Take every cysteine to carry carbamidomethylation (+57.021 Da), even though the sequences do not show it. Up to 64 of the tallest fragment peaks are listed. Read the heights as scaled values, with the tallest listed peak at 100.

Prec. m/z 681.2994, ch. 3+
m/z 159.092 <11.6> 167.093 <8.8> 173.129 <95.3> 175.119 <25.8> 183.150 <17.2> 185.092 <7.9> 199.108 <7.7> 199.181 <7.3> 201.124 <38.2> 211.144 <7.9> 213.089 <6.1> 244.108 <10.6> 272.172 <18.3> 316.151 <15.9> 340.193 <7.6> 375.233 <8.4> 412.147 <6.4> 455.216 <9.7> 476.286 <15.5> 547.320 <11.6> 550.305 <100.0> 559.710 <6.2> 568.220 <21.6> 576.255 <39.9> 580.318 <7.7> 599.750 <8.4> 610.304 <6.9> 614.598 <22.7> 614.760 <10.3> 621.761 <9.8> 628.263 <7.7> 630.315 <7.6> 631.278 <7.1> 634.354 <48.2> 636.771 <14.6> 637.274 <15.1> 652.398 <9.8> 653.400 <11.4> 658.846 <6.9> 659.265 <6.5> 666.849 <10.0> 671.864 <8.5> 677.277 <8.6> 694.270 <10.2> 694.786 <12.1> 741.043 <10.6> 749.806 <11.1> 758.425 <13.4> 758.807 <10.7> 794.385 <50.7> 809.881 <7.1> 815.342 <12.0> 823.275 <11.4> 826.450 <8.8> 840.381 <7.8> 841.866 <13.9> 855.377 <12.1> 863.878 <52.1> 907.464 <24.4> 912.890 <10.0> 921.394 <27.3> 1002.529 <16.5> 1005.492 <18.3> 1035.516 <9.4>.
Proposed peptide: SIDPLEDPSQLCSATLSR plus an iron(III) ion in place of three protons (+52.911 Da), site not determined (0.90)
Interpreted peaks:
m/z 173.129: a2
m/z 175.119: y1
m/z 183.150: PL-CO internal
m/z 185.092: PS internal
m/z 201.124: b2
m/z 211.144: PL internal
m/z 213.089: DP internal
m/z 316.151: b3
m/z 375.233: y3
m/z 455.216: DPLE internal
m/z 476.286: y4
m/z 547.320: y5
m/z 610.304: y11^2+
m/z 634.354: y6
m/z 694.270: y12^2+
m/z 749.806: y13-H2O^2+
m/z 758.807: y13^2+
m/z 794.385: y7
m/z 815.342: y14^2+
m/z 823.275: b7
m/z 863.878: y15^2+
m/z 907.464: y8
m/z 921.394: y16^2+
m/z 1035.516: y9

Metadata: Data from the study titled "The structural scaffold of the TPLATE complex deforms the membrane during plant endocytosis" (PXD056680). The sample material stems from Arabidopsis thaliana. The sample was digested using trypsin.